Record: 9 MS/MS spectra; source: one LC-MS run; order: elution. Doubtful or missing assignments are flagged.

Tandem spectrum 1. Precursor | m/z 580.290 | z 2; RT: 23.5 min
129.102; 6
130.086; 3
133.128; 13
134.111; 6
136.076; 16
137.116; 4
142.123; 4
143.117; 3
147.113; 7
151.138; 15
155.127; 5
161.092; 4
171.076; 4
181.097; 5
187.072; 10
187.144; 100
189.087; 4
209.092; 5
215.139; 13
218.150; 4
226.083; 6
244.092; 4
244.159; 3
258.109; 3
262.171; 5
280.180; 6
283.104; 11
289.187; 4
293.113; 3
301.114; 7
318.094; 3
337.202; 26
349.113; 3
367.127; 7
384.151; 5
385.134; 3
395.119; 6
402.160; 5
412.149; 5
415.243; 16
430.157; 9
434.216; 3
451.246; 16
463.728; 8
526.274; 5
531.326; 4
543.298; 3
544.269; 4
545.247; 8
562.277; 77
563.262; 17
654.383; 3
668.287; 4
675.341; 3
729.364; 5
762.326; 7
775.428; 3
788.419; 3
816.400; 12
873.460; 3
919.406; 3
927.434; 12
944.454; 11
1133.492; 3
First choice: [Gln->pyro-Glu]-QPYEQK[GG]AAK
ID confidence: 90%
Also possible: none in contention
Peak labels: 129.10 y1-H2O, 130.09 y1-NH3, 136.08 immonium Y, 147.11 y1, 181.10 a2, 209.09 b2, 218.15 y2, 289.19 y3, 531.33 y4, 788.42 y6

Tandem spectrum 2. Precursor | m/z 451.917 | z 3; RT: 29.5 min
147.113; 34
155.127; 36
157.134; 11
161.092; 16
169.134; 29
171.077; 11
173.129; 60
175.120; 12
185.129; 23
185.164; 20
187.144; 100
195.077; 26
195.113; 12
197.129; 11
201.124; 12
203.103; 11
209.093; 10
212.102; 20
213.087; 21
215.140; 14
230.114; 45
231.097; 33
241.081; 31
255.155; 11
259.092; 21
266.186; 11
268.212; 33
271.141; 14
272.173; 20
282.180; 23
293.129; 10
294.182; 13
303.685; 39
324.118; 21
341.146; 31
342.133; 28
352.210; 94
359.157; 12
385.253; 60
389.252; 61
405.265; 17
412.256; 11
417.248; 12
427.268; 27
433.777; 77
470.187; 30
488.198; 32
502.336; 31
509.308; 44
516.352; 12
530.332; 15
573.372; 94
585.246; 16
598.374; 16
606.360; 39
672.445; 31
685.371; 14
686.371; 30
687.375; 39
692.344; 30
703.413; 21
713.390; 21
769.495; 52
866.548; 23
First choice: EETQPPVALK[GG]K
ID confidence: 98%
Also possible: none in contention
Peak labels: 147.11 y1, 231.10 a2, 241.08 b2-H2O, 259.09 b2, 294.18 int PPV, 341.15 int ETQ-H2O, 342.13 b3-H2O, 359.16 int ETQ, 385.25 y6++, 389.25 y2, 427.27 int ALK[GG], 433.78 y7++, 470.19 b4-H2O, 488.20 b4, 502.34 y3, 573.37 y4, 585.25 b5, 672.45 y5, 769.50 y6, 866.55 y7
Probable second peptide in the scan: SLPPPPPAK [z=2] - 201.12 b2, 412.26 y4, 509.31 y5, 606.36 y6, 703.41 y7

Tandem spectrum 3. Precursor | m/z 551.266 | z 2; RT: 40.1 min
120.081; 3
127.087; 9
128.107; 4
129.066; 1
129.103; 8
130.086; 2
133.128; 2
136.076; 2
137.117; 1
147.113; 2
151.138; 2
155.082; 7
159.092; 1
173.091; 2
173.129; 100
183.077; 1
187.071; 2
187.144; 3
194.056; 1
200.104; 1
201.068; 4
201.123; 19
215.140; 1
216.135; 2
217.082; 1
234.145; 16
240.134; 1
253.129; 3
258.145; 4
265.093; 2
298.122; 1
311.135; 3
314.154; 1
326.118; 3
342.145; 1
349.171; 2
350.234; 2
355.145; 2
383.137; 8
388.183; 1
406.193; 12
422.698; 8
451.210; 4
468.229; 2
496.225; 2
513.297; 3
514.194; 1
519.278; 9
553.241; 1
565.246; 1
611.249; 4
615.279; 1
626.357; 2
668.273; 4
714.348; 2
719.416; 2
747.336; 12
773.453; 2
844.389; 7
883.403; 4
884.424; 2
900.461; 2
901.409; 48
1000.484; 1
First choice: TVGPC[+125.0477]LGDSK
ID confidence: 90%
Also possible: none in contention
Peak labels: 127.09 int GP-CO, 129.10 y1-H2O, 130.09 y1-NH3, 147.11 y1, 155.08 int GP, 173.13 a2, 201.12 b2, 216.14 y2-H2O, 234.15 y2, 240.13 b3-H2O, 258.15 b3, 298.12 int PC[+125.0477]-CO, 326.12 int PC[+125.0477], 349.17 y3, 383.14 int GPC[+125.0477], 388.18 y4-H2O, 406.19 y4, 422.70 y7++, 451.21 y8++, 496.23 int GPC[+125.0477]L, 514.19 int C[+125.0477]LGD, 519.28 y5, 565.25 b5-H2O, 611.25 int PC[+125.0477]LGD, 747.34 y6, 844.39 y7, 883.40 y8-H2O, 901.41 y8, 1000.48 y9

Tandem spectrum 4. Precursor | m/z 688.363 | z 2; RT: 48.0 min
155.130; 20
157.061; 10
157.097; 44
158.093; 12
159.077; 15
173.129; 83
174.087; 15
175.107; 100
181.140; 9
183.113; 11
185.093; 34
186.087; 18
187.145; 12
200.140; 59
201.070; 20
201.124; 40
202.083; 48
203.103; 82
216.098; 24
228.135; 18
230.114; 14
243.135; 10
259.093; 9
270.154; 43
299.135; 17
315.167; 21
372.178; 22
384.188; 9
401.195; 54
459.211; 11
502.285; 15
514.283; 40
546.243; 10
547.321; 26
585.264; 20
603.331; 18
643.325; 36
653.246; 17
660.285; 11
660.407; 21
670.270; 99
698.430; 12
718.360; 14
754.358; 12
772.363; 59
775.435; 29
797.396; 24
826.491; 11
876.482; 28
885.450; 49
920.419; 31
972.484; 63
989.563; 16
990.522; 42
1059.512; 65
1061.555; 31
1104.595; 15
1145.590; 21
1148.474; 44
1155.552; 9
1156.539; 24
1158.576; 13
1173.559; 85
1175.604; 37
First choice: SLNANTDITSLAR
ID confidence: 99%
Also possible: none in contention
Peak labels: 158.09 y1-NH3, 173.13 a2, 183.11 b2-H2O, 201.12 b2, 315.17 b3, 547.32 y5, 660.41 y6, 775.44 y7, 876.48 y8, 990.52 y9, 1061.56 y10, 1158.58 y11-NH3, 1175.60 y11

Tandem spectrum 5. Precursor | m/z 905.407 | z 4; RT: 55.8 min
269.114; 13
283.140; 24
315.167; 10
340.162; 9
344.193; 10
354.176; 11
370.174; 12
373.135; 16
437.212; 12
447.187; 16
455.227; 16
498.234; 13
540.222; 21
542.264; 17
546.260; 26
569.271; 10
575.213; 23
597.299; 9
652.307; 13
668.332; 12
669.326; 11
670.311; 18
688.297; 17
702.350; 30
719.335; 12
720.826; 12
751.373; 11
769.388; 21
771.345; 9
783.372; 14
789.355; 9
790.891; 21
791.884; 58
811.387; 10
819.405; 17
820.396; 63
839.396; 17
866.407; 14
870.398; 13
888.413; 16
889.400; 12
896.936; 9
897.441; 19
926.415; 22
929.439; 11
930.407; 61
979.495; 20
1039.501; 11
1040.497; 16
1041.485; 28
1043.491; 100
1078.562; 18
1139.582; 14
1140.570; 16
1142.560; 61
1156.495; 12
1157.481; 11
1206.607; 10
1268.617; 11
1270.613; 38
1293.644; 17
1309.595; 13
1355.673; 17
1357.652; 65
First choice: AMDQEITVNPQFVQK[GG]SMGSQEDDSGNKPSSYS
ID confidence: 90%
Also possible: none in contention
Peak labels: 269.11 y2, 540.22 y5, 575.21 b5, 668.33 y6, 688.30 b6, 771.35 b7-H2O, 789.36 b7, 839.40 y8, 870.40 b8-H2O, 888.41 b8, 926.42 y9, 1156.50 y11

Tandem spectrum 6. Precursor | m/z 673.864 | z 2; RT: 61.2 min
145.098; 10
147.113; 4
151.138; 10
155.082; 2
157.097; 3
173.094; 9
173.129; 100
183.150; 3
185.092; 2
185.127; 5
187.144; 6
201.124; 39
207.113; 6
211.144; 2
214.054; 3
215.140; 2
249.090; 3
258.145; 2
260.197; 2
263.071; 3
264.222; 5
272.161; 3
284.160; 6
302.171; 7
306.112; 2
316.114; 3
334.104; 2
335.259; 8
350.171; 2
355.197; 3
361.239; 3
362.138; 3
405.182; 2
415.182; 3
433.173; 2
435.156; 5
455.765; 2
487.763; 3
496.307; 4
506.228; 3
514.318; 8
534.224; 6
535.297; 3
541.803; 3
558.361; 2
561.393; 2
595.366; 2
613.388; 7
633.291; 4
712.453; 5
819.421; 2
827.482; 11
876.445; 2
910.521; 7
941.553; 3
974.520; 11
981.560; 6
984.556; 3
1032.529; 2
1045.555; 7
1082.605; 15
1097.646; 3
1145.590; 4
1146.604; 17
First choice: AYQC[+125.0477]VVLLQGK
ID confidence: 55%
Also possible: none of these (prob. 45%)
Peak labels: 147.11 y1, 207.11 a2, 558.36 y5, 984.56 y8

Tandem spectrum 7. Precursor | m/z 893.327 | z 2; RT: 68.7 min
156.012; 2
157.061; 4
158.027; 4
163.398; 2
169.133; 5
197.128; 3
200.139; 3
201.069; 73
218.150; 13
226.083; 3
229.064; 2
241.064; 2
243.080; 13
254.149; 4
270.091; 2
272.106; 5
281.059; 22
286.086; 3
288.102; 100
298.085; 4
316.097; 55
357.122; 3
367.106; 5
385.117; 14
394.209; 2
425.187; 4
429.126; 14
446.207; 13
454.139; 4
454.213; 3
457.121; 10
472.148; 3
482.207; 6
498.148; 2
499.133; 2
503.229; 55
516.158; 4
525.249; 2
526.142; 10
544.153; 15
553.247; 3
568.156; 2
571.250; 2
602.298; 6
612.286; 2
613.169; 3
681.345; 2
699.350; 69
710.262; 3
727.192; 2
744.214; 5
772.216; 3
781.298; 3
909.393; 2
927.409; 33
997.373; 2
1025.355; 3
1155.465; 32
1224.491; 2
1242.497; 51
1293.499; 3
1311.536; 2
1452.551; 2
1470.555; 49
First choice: SC[+125.0477]C[+125.0477]SC[+125.0477]C[+125.0477]PVGC[+125.0477]AK
ID confidence: 90%
Also possible: none in contention
Peak labels: 169.13 int PV-CO, 197.13 int PV, 200.14 y2-H2O, 218.15 y2, 254.15 int PVG, 286.09 int GC[+125.0477], 288.10 a2, 298.09 b2-H2O, 316.10 b2, 357.12 int GC[+125.0477]A, 425.19 int C[+125.0477]PV, 429.13 int C[+125.0477]C[+125.0477]-CO, 446.21 y3, 457.12 int C[+125.0477]C[+125.0477], 482.21 int C[+125.0477]PVG, 503.23 y4, 516.16 a3, 526.14 b3-H2O, 544.15 b3, 553.25 int PVGC[+125.0477]A, 602.30 y5, 613.17 b4-H2O, 699.35 y6, 772.22 int C[+125.0477]C[+125.0477]SC[+125.0477], 927.41 y7, 1155.47 y8, 1224.49 y9-H2O, 1242.50 y9, 1452.55 y10-H2O, 1470.56 y10

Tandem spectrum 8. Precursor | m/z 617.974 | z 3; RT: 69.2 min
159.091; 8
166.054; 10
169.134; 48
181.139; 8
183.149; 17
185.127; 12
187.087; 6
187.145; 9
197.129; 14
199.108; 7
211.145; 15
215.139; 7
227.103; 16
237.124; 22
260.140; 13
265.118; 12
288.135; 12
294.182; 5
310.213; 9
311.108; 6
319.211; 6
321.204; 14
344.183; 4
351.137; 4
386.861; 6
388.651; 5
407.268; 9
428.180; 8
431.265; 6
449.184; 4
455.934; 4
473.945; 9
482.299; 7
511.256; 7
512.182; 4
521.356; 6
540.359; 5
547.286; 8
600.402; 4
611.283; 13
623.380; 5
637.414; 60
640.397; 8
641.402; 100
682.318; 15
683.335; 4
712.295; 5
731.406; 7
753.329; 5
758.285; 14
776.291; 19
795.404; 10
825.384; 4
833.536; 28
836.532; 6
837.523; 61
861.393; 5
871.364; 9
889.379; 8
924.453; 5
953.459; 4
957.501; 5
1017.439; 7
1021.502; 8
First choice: TWTLELSPELASM[Oxidation]TTR
ID confidence: 90%
Also possible: none in contention
Peak labels: 159.09 immonium W, 260.14 a2, 288.14 b2, 511.26 y9++, 547.29 y5-CH4SO, 611.28 y5, 682.32 y6, 731.41 y7-CH4SO, 795.40 y7, 924.45 y8, 957.50 y9-CH4SO, 1021.50 y9

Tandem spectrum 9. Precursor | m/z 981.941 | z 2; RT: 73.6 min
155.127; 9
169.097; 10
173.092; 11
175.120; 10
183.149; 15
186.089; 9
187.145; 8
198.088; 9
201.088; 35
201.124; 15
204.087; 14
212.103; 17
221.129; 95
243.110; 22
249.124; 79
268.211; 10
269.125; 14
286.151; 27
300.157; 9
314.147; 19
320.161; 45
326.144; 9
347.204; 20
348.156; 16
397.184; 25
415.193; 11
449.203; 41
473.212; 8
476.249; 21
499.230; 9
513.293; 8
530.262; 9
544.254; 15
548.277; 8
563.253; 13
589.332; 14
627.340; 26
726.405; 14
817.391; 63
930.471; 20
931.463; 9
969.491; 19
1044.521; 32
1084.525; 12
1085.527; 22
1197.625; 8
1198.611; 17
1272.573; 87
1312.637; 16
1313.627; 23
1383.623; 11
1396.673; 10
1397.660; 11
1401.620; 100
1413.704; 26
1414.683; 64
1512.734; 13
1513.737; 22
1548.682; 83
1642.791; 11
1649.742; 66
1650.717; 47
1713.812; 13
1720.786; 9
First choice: GGAGATFEC[+125.0477]NIC[+125.0477]LETAR
ID confidence: 90%
Also possible: none in contention
Peak labels: 173.09 int AT, 175.12 y1, 186.09 b3, 221.13 int TF-CO, 243.11 b4, 249.12 int TF, 286.15 a5, 314.15 b5, 320.16 int ATF, 347.20 y3, 397.18 b6-H2O, 415.19 b6, 449.20 int ATFE, 476.25 y4, 544.25 b7-H2O, 589.33 y5, 817.39 y6, 930.47 y7, 1044.52 y8, 1272.57 y9, 1383.62 y10-H2O, 1401.62 y10, 1548.68 y11, 1649.74 y12, 1720.79 y13

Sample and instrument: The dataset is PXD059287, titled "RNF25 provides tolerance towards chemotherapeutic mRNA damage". The sample derives from Homo sapiens. The proteins were cleaved with trypsin. Instrument: Q Exactive Plus; fragmentation: HCD.